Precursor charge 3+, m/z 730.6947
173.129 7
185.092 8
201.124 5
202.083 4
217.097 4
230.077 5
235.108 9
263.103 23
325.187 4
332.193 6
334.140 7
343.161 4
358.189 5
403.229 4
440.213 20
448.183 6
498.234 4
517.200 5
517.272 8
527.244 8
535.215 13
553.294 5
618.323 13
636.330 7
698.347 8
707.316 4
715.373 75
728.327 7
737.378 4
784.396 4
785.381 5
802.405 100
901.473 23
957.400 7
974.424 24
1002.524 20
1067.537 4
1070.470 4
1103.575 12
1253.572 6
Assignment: FDANSPINDLTTVSPTNANAK
Confidence: firm, 99%
Other possibilities: none
PTMs: none
Elemental formula: C93H148N26O35
Calculated mass: 2189.0600 Da
Mass error: +1.0 ppm
Share of listed intensity explained: 91%
Bond coverage: 14 of 20
Source protein: Uncharacterized protein (SMACR_08998, A0A8S9A0Z3)
Precursor neutral mass: 2189.062 Da
Fragment ions:
802.405 → y8
715.373 → y7
974.424 → b9
901.473 → y9
263.103 → b2
440.213 → int PIND
1002.524 → y10
618.323 → y6
535.215 → b5
1103.575 → y11
235.108 → a2
698.347 → y7-17
517.272 → y5
185.092 → int SP
957.400 → b9-17
728.327 → b7-17
334.140 → b3
332.193 → y3
448.183 → b4
517.200 → b5-18
785.381 → y8-17
553.294 → int PINDL
201.124 → y2-17
358.189 → y7(2+)
230.077 → int ND
325.187 → int PIN
403.229 → y4
202.083 → int NS
343.161 → int IND
784.396 → y8-18
1070.470 → b10-17
498.234 → int PTNAN

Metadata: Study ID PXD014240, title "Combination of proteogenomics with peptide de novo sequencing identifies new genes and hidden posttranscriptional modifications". Species sampled: Sordaria macrospora. Conditions of this sample: strain: R19027 (wild type); genotype: wild type; genome: PRJNA391581; material: mycelium; time: 7 days; medium: BMM liquid medium; method: trypsin digestion, pH 8. Digestion of the proteins employed trypsin.